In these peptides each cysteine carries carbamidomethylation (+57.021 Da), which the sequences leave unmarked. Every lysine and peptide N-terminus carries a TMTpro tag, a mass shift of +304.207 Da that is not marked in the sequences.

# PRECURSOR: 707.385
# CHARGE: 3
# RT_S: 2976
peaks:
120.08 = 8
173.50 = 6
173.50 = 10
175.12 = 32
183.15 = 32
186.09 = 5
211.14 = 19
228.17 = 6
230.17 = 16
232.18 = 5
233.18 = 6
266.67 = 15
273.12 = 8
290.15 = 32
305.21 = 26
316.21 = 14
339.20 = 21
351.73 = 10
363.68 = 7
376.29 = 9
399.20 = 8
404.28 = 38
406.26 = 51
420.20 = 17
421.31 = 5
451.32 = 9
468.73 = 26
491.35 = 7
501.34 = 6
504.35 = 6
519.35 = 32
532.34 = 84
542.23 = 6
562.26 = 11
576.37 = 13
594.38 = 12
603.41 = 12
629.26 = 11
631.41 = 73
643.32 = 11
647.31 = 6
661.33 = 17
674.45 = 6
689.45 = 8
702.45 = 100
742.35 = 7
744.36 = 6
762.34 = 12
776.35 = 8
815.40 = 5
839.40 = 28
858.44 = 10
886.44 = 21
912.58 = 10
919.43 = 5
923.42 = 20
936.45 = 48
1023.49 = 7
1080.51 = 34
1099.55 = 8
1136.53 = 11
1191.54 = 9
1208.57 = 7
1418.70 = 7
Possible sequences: {"VQVAPLQGSPPLSHDDR": "confident"}
Chemical formula: C86[13C]7H151N25[15N]2O29
Intensity explained: 67%
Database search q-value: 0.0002
Measured neutral mass: 2119.133 Da
Peak annotations: 175.12 is y_1 | 290.15 is y_2 | 542.23 is y_4 | 629.26 is y_5 | 742.35 is y_6 | 839.40 is y_7 | 420.20 is y_7^2 | 936.45 is y_8 | 468.73 is y_8^2 | 1023.49 is y_9 | 1080.51 is y_10 | 1208.57 is y_11 | 661.33 is y_12^2 | 1418.70 is y_13 | 404.28 is b_1 | 532.34 is b_2 | 631.41 is b_3 | 702.45 is b_4 | 912.58 is b_6 | 273.12 is y_2-17 | 919.43 is y_8-17 | 1191.54 is y_11-17 | 376.29 is a_1 | 504.35 is a_2 | 603.41 is a_3 | 674.45 is a_4 | 183.15 is PL-28 internal | 186.09 is QG internal | 211.14 is PL internal | 339.20 is PLQ internal | 647.31 is PPLSHD internal | 305.21 is tag ion

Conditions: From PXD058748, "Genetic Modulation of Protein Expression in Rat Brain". The sample comes from Rattus norvegicus. Recorded for this sample: material: whole brain. The protease here was trypsin. Instrument used: Orbitrap Fusion. Fragmentation used: HCD.